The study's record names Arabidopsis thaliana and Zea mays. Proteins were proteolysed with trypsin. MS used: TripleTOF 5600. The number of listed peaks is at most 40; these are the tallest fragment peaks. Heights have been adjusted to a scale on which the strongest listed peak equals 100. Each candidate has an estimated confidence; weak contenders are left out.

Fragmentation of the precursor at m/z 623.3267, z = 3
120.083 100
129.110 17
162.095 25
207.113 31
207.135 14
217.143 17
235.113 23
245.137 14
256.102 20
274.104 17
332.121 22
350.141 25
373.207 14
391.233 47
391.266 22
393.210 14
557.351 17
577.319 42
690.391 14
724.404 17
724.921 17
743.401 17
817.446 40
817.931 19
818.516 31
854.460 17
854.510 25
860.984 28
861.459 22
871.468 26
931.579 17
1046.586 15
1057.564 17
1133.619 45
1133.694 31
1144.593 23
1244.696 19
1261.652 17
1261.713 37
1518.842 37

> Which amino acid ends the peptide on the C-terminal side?
The residue is lysine (K).

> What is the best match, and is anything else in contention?
FSDASVQSDIKLWPFK, high

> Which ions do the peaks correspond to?
y3 +PFK (391.233); y4 +W (577.319); y5 +L (690.391); y6 +K (818.516); y7 +I (931.579); y8 +D (1046.586); y9 +S (1133.619); y10 +Q (1261.713); y12++ +SV (724.404); y13 +A (1518.842); y14++ +D (817.446); y15++ +S (860.984); b2 +FS (235.113); b3 +D (350.141); b15++ (861.459); y10-NH3 (1244.696); b3-H2O (332.121); a2 (207.113); internal SDA (274.104); imm F (120.083)